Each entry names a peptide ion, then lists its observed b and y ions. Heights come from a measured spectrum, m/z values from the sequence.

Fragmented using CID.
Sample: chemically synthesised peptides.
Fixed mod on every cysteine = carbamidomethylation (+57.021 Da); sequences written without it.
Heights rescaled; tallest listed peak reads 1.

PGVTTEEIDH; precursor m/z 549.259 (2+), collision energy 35
(844.368 : 1.00) [y7]
(743.321 : 0.63) [y6]
(943.437 : 0.44) [y8]
(942.441 : 0.42) [b9]
(1000.458 : 0.35) [y9]
(254.150 : 0.28) [b3]
(642.273 : 0.28) [y5]
(513.230 : 0.22) [y4]
(827.415 : 0.15) [b8]
(271.104 : 0.14) [y2]
(384.188 : 0.12) [y3]
(714.330 : 0.12) [b7]
(355.198 : 0.11) [b4]
(456.245 : 0.09) [b5]
(585.288 : 0.08) [b6]
(156.077 : 0.06) [y1]
(155.081 : 0.04) [b2]
(500.733 : 0.03) [y9++]
(422.688 : 0.02) [y7++]
(472.222 : 0.02) [y8++]

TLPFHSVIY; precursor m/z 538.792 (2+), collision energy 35
(431.727 : 1.00) [y7++]
(862.446 : 0.77) [y7]
(895.504 : 0.41) [b8]
(782.420 : 0.29) [b7]
(215.139 : 0.21) [b2]
(295.165 : 0.20) [y2]
(182.081 : 0.19) [y1]
(448.255 : 0.18) [b8++]
(391.713 : 0.02) [b7++]
(765.393 : 0.02) [y6]
(596.319 : 0.01) [b5]

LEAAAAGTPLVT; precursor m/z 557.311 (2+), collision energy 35
(658.377 : 1.00) [y7]
(456.245 : 0.74) [b5]
(994.557 : 0.64) [b11]
(895.488 : 0.59) [b10]
(527.282 : 0.57) [b6]
(685.352 : 0.53) [b8]
(429.271 : 0.51) [y4]
(587.340 : 0.47) [y6]
(530.318 : 0.15) [y5]
(584.304 : 0.13) [b7]
(729.414 : 0.11) [y8]
(219.134 : 0.09) [y2]
(385.208 : 0.09) [b4]
(782.404 : 0.09) [b9]
(314.171 : 0.08) [b3]
(243.134 : 0.04) [b2]
(800.451 : 0.04) [y9]